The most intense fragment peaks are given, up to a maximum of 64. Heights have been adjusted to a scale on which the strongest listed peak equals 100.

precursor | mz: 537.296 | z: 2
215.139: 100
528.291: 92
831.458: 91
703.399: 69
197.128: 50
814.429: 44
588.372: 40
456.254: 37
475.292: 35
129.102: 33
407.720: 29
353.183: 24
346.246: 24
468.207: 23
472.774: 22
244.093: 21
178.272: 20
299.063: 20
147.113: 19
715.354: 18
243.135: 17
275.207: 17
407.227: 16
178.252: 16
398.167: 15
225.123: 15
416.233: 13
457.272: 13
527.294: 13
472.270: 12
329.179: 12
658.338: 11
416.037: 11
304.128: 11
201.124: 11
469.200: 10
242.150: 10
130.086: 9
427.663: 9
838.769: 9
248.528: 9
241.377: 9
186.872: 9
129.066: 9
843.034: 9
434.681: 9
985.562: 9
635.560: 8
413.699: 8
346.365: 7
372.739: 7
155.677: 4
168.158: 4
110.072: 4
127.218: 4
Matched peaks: 147.113 y1, 275.207 y2, 346.246 y3, 475.292 y4, 588.372 y5, 703.399 y6, 831.458 y7, 416.233 y7++, 472.774 y8++, 243.135 b2, 129.102 y1-H2O, 130.086 y1-NH3, 457.272 y4-H2O, 814.429 y7-NH3, 407.227 y7-H2O++, 407.720 y7-NH3++, 225.123 b2-H2O, 353.183 b3-H2O, 468.207 b4-H2O, 215.139 a2, 528.291 p-H2O++, 242.150 IQ internal, 244.093 QD internal
Candidate peptides: {"EIQDIEAKK": "99%"}
Modified residues: none
Molecular formula: C46H80N12O17
Monoisotopic mass: 1072.5764 Da
Share of listed intensity explained: 66%
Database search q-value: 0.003
Protein match: E3 ubiquitin-protein ligase HERC2 (HERC2, O95714)
Position in protein: 955-963
Species: Homo sapiens
Observed mass: 1072.577 Da
Stretches of unproven order: none

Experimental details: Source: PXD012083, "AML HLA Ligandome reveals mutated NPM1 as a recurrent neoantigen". In terms of species, the sample is from Homo sapiens. Recorded for this sample: clinical group: acute myeloid leukemia; extract: HLA-bound peptides (immunoprecipitation). Enzyme: none (no digestion step). Fragmentation used: HCD.